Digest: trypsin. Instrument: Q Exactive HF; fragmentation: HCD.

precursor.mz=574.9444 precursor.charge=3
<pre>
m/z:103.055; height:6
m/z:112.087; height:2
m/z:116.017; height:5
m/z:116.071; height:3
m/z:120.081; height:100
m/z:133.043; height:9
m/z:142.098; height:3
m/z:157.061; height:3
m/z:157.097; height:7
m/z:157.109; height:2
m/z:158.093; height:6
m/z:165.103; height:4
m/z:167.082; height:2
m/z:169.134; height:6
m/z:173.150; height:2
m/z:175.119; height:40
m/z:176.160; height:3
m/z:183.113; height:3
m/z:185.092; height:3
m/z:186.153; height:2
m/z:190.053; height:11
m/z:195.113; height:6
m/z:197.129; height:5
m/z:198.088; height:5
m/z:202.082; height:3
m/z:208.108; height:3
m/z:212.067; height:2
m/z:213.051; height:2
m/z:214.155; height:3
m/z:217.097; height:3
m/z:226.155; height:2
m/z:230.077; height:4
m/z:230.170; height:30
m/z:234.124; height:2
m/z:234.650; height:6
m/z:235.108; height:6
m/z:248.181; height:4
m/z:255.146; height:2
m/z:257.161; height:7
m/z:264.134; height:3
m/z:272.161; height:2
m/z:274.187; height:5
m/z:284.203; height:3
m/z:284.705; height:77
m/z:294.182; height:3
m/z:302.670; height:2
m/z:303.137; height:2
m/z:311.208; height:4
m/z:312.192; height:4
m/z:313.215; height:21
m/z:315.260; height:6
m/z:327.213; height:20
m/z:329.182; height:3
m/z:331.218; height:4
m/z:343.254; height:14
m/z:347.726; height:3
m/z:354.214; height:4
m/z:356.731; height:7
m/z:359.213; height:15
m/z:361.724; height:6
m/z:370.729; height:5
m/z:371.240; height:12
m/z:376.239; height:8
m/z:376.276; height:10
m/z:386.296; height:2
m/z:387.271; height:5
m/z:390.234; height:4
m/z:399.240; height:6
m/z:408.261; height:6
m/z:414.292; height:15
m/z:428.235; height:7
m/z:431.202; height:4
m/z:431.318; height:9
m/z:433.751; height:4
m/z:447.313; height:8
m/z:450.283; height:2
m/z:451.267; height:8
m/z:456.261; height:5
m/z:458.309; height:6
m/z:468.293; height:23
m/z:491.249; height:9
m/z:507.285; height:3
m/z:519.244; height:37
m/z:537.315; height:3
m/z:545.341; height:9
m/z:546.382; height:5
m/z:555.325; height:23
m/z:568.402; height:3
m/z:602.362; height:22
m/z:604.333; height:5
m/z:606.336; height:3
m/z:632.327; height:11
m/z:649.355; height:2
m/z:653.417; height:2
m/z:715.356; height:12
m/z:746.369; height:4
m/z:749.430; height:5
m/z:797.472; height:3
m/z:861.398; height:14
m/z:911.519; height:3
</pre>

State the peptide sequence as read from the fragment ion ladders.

The precursor has m/z 574.9444 and charge 3+, which gives a neutral mass of 1721.811 Da.

y series, C-terminal end first, starting from the mass of water plus a proton (19.018):
y1 175.119: +156.101 = R
y2 274.187: +99.068 = V
y3 371.240: +97.053 = P
y4 468.293: +97.053 = P
y5 555.325: +87.032 = S
y6 715.356: +160.031 = C(+57.02)
Difference between MH+ and the last y ion: 1007.46 = a stretch that the mass alone does not identify

The b series goes from the N-terminus, and its starting value is a proton (1.007):
b1 359.213: +358.206 = E with the terminal +229.16
b2 519.244: +160.031 = C(+57.02)
b3 632.327: +113.083 = L/I
b4 746.369: +114.042 = N
b5 861.398: +115.029 = D

Joining the ladders at b 861.398 and y 715.356: 147.07 = F

The spectrum matches [TMT6plex]-EC[Carbamidomethyl]LNDFC[Carbamidomethyl]SPPVR, whose calculated mass is 1721.807 Da. The mass differences alone cannot distinguish L from I.

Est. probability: 0.99
Peak identities: immonium R-NH3 112.087, immonium F 120.081, immonium C(cam) 133.043, int SP-CO 157.097, y1-H2O 157.109, y1-NH3 158.093, int SP-H2O 167.082, int PV-CO 169.134, y1 175.119, int SP 185.092, int PP 195.113, int PV 197.129, int ND-CO 202.082, int ND 230.077, intact tag 230.170, y4(2+) 234.650, y2-NH3 257.161, y2 274.187, int PPV 294.182, a1 331.218, y3-NH3 354.214, b1 359.213, y3 371.240, y4-H2O 450.283, y4-NH3 451.267, y4 468.293, a2 491.249, b2 519.244, y5-H2O 537.315, y5 555.325, a3 604.333, b3 632.327, y6 715.356, b4 746.369, b5 861.398